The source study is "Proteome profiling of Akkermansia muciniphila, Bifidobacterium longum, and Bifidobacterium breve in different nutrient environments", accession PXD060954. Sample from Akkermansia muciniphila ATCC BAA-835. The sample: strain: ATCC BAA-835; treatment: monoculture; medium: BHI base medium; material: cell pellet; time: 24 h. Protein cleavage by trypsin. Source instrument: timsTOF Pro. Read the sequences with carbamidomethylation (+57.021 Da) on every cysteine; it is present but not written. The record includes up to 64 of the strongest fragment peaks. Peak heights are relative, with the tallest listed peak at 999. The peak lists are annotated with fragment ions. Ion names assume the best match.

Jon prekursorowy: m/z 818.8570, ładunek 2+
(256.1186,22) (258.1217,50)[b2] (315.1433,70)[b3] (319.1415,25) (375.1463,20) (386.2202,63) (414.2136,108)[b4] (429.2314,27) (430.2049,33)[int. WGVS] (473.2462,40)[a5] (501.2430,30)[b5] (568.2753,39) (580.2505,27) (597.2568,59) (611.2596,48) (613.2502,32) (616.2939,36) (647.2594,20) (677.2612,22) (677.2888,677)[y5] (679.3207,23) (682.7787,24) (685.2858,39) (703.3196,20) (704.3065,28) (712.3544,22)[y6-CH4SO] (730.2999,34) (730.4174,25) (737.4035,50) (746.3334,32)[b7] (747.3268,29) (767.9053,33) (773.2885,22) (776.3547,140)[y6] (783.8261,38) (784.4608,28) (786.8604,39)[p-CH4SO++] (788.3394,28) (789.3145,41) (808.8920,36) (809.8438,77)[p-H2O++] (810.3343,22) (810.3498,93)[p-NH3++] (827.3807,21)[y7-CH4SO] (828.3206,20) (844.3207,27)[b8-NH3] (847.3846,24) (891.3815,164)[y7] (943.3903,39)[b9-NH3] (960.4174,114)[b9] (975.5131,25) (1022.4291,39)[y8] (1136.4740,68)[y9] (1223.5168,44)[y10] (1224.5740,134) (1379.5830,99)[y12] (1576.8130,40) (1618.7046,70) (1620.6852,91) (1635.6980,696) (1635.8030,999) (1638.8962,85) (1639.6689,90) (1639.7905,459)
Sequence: AWGVSNMDVPEM(ox)ER
Confidence: almost certain
Also possible: none found
Error: -1.6 ppm
Matched intensity: 35%
Bond coverage: 8 of 13
Organism: Akkermansia muciniphila
Neutral mass: 1635.699 Da